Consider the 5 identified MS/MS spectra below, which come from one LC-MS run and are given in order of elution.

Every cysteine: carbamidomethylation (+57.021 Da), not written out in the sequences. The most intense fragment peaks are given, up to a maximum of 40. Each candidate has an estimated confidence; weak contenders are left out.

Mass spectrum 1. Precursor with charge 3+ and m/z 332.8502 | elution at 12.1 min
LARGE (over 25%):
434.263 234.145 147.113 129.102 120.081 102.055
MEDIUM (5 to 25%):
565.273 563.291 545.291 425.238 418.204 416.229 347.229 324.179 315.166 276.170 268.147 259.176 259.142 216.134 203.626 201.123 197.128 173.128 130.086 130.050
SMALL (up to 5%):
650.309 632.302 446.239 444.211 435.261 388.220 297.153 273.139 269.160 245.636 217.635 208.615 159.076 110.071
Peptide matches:
- FKGTESISK (prob. 99%)
Monoisotopic mass: 995.5288 Da | Bond coverage: 6 of 8 | Residues whose order the peaks leave open: G3-E5
Ion assignments: 102.055 is Imm-E, 120.081 is Imm-F, 129.102 is y1-H2O, 130.086 is y1-NH3, 147.113 is y1, 159.076 is GT internal, 173.128 is SI-CO internal, 201.123 is SI internal, 208.615 is b4-H2O^2+, 216.134 is y2-H2O, 217.635 is y4^2+, 234.145 is y2, 259.142 is b2-NH3, 273.139 is b5-H2O^2+, 276.170 is b2, 347.229 is y3, 416.229 is b4-H2O, 425.238 is y8^2+, 434.263 is y4, 545.291 is y5-H2O, 632.302 is b6-H2O, 650.309 is b6

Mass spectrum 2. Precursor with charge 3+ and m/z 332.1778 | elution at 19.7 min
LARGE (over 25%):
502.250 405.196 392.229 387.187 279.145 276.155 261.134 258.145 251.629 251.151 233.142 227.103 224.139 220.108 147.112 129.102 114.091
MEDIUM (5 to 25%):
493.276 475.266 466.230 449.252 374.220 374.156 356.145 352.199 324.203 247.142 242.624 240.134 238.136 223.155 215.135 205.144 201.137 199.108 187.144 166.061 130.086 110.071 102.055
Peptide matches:
- (+42.01)-VHLTPEEK (prob. 99%)
Monoisotopic mass: 993.5131 Da | Bond coverage: 6 of 7 | Residues whose order the peaks leave open: V1-H2
Ion assignments: 102.055 is Imm-E, 110.071 is Imm-H, 114.091 is a1, 129.102 is y1-H2O, 130.086 is y1-NH3, 147.112 is y1, 199.108 is TP internal, 227.103 is PE internal, 238.136 is b4-H2O^2+, 242.624 is y4-H2O^2+, 247.142 is b4^2+, 251.151 is a2, 251.629 is y4^2+, 258.145 is y2-H2O, 261.134 is b2-H2O, 276.155 is y2, 279.145 is b2, 352.199 is HLT internal, 356.145 is PEE internal, 374.220 is b3-H2O, 387.187 is y3-H2O, 392.229 is b3, 405.196 is y3, 449.252 is HLTP internal, 475.266 is b4-H2O, 493.276 is b4, 502.250 is y4

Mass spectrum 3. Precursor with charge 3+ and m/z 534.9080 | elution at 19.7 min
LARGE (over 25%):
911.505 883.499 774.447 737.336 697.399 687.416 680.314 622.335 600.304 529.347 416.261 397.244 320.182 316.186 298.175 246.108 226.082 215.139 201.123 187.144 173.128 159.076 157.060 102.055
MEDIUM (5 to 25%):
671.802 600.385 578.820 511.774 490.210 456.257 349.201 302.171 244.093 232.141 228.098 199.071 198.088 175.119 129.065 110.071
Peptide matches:
- (+42.01)-SNCCQHSSALGLAR (prob. 99%)
Monoisotopic mass: 1601.7039 Da | Bond coverage: 10 of 13 | Residues whose order the peaks leave open: C4-Q5, G11-A13
Ion assignments: 102.055 is a1, 110.071 is Imm-H, 159.076 is SA internal, 175.119 is y1, 226.082 is b2-H2O, 228.098 is SSA-H2O internal, 244.093 is b2, 246.108 is SSA internal, 416.261 is y4, 456.257 is y9^2+, 511.774 is y10-NH3^2+, 529.347 is y5, 600.304 is y11^2+, 600.385 is y6, 671.802 is y12-NH3^2+, 680.314 is y12^2+, 687.416 is y7, 737.336 is y13^2+, 774.447 is y8, 911.505 is y9

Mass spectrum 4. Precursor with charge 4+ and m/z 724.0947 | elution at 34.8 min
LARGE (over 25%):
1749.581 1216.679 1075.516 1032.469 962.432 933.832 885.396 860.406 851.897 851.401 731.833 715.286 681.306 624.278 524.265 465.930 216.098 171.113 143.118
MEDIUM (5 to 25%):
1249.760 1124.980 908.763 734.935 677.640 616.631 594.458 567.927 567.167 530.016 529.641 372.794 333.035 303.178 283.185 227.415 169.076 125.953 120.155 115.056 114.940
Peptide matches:
- GLTCEGDKTIVGSITNTNFGICHDAGR (prob. 90%)
Monoisotopic mass: 2892.3494 Da | Bond coverage: 11 of 26 | Residues whose order the peaks leave open: G1-L2, T3-T9, G12-I14, T17-N18, G20-I21, C22-D24, A25-R27
Ion assignments: 143.118 is a2, 171.113 is b2, 216.098 is TN internal, 303.178 is y3, 624.278 is y11^2+, 681.306 is y12^2+, 715.286 is y6, 731.833 is y13^2+, 851.401 is y16-H2O^2+, 851.897 is y16-NH3^2+, 860.406 is y16^2+, 885.396 is y8, 962.432 is b9, 1032.469 is y9, 1075.516 is b10

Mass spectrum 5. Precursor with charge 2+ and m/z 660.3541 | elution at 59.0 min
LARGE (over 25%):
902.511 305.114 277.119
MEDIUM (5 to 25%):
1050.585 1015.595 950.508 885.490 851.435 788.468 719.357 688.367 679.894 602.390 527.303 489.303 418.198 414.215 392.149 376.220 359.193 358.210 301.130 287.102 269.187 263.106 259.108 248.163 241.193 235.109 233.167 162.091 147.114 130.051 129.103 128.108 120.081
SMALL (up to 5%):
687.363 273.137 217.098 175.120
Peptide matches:
- (+42.01)-DFINWLIQTK (prob. 99%)
Monoisotopic mass: 1318.6921 Da | Bond coverage: 8 of 9 | Residues whose order the peaks leave open: D1-F2
Ion assignments: 120.081 is Imm-F, 129.103 is y1-H2O, 130.051 is a1, 147.114 is y1, 248.163 is y2, 273.137 is NW-CO internal, 277.119 is a2, 287.102 is b2-H2O, 301.130 is NW internal, 305.114 is b2, 358.210 is y3-H2O, 359.193 is y3-NH3, 376.220 is y3, 414.215 is INW internal, 418.198 is b3, 489.303 is y4, 527.303 is INWL internal, 602.390 is y5, 788.468 is y6, 885.490 is y7-NH3, 902.511 is y7, 1015.595 is y8

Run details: Species of origin: Homo sapiens. Proteins were proteolysed with trypsin. For these spectra the fragmentation method was HCD.